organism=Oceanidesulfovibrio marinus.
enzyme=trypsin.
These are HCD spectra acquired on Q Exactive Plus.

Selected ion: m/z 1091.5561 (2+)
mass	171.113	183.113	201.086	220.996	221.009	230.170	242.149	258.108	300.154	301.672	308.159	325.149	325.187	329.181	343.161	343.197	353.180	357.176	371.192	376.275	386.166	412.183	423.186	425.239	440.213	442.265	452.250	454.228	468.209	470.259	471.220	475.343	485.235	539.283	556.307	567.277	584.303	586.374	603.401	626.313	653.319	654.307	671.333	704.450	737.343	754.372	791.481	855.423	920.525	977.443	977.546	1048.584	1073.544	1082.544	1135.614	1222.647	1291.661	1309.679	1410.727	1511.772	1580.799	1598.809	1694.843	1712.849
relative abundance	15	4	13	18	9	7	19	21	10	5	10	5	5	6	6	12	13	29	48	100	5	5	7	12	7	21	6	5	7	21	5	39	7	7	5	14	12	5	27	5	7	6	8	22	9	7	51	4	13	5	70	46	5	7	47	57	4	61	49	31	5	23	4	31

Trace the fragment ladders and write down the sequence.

The precursor m/z of 1091.5561 at charge 2+ translates to a neutral mass of 2181.098 Da.

y series from the C-terminal end, starting value H2O + H+ (19.018):
y1 376.275: +357.257 = K(+229.16)
y2 475.343: +99.068 = V
y3 603.401: +128.058 = Q
y4 704.450: +101.049 = T
y5 791.481: +87.031 = S
y6 920.525: +129.044 = E
y7 977.546: +57.021 = G
y8 1048.584: +71.038 = A
y9 1135.614: +87.030 = S
y10 1222.647: +87.033 = S
y11 1309.679: +87.032 = S
y12 1410.727: +101.048 = T
y13 1511.772: +101.045 = T
y14 1598.809: +87.037 = S
y15 1712.849: +114.040 = N
Last y -> MH+ (whole peptide): 469.26 = an unread stretch

b ladder, starting at 1.007 for a proton, read from the N-terminus:
b2 171.113: +170.106 = a gap that may be A + V, or G + L/I (this step gives no order)
b3 242.149: +71.036 = A
b4 371.192: +129.043 = E
b5 470.259: +99.067 = V
b6 584.303: +114.044 = N
b7 671.333: +87.030 = S

So far the sequence reads [170.106 Da]AEVNSTTSSSAGESTQVK[TMT6plex], with masses in place of the unread parts.

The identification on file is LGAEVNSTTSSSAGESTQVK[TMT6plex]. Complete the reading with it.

170.106: LG, 170.106 by calculation
The peptide's calculated mass is 2181.096 Da.

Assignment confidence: high, 99%
Fragment annotation: 376.275 = y(1) +K[TMT6plex], 475.343 = y(2) +V, 603.401 = y(3) +Q, 704.450 = y(4) +T, 791.481 = y(5) +S, 920.525 = y(6) +E, 977.546 = y(7) +G, 1048.584 = y(8) +A, 1135.614 = y(9) +S, 1222.647 = y(10) +S, 1309.679 = y(11) +S, 1410.727 = y(12) +T, 1511.772 = y(13) +T, 1598.809 = y(14) +S, 1712.849 = y(15) +N, 171.113 = b(2) +LG, 242.149 = b(3) +A, 371.192 = b(4) +E, 470.259 = b(5) +V, 584.303 = b(6) +N, 671.333 = b(7) +S, 586.374 = y(3)-NH3, 1291.661 = y(11)-H2O, 1580.799 = y(14)-H2O, 1694.843 = y(15)-H2O, 353.180 = b(4)-H2O, 452.250 = b(5)-H2O, 567.277 = b(6)-NH3, 653.319 = b(7)-H2O, 654.307 = b(7)-NH3, 754.372 = b(8)-H2O, 855.423 = b(9)-H2O, 343.197 = a(4), 442.265 = a(5), 556.307 = a(6), 1082.544 = precursor-H2O²⁺, 201.086 = internal AE, 258.108 = internal GAE, 300.154 = internal AEV, 325.149 = internal EVN-H2O, 329.181 = internal TQV, 343.161 = internal EVN, 357.176 = internal GAEV, 230.170 = whole tag